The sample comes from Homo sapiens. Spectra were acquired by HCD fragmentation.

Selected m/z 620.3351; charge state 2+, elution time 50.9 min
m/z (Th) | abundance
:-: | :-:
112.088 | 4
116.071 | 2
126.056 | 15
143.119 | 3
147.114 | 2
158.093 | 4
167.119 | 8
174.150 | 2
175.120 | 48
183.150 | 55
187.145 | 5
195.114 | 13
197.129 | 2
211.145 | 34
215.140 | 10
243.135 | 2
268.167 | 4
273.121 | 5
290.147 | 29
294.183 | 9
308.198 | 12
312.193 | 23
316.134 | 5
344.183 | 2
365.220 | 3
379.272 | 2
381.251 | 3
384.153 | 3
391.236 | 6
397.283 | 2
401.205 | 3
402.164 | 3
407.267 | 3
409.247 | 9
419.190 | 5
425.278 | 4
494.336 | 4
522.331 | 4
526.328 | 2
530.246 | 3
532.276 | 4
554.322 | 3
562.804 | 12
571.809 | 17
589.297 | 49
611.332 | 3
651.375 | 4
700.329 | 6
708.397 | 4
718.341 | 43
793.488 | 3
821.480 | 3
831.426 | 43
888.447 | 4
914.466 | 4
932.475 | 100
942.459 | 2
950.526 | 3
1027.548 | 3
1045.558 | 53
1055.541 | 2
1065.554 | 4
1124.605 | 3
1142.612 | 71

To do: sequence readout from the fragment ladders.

A neutral mass of 1238.656 Da follows from the precursor at m/z 620.3351 with charge 2+.

Start at 19.018 (water plus a proton) and follow the y series from the C-terminus:
y1 175.120: +156.102 = R
y2 290.147: +115.027 = D
y3 419.190: +129.043 = maybe E
y4 532.276: +113.086 = L/I
y5 589.297: +57.021 = G
y6 718.341: +129.044 = E
y7 831.426: +113.085 = L/I
y8 932.475: +101.049 = T
y9 1045.558: +113.083 = L/I
y10 1142.612: +97.054 = P
From the last y ion to the whole peptide (MH+): 97.05 = P

b series, read from the N-terminus, beginning at a proton (1.007):
b2 195.114: +194.107 = maybe P + P
b3 308.198: +113.084 = L/I
b4 409.247: +101.049 = T
b5 522.331: +113.084 = L/I
b6 651.375: +129.044 = E
b7 708.397: +57.022 = G
b8 821.480: +113.083 = L/I
b9 950.526: +129.046 = maybe E
b10 1065.554: +115.028 = D
Subtracting water and the last b ion from MH+: 156.10 = R

Together the steps give PPLTLEGL{129.046}DR, with each open stretch written as its mass. I and L are not distinguished.

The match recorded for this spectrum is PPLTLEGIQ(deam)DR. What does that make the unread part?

129.046: Q(deam), 129.043 by calculation
The whole peptide comes to 1238.651 Da, against 1238.656 measured.

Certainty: 99%
Assigned peaks: 112.088 (R-NH3 immonium), 158.093 (y1-NH3), 167.119 (a2), 175.120 (y1), 183.150 (int. PL-CO), 187.145 (int. LT-CO), 195.114 (b2), 197.129 (int. LT-H2O), 211.145 (int. PL), 215.140 (int. LT), 243.135 (int. LE), 273.121 (y2-NH3), 290.147 (y2), 294.183 (int. PLT-H2O), 308.198 (b3), 312.193 (int. PLT), 344.183 (int. TLE), 381.251 (a4), 391.236 (b4-H2O), 401.205 (int. TLEG), 402.164 (y3-NH3), 409.247 (b4), 419.190 (y3), 425.278 (int. PLTL), 494.336 (a5), 522.331 (b5), 532.276 (y4), 554.322 (int. PLTLE), 562.804 (y10-H2O++), 571.809 (y10++), 589.297 (y5), 611.332 (p-H2O++), 651.375 (b6), 700.329 (y6-H2O), 708.397 (b7), 718.341 (y6), 793.488 (a8), 821.480 (b8), 831.426 (y7), 914.466 (y8-H2O), 932.475 (y8), 950.526 (b9), 1027.548 (y9-H2O), 1045.558 (y9), 1065.554 (b10), 1124.605 (y10-H2O), 1142.612 (y10)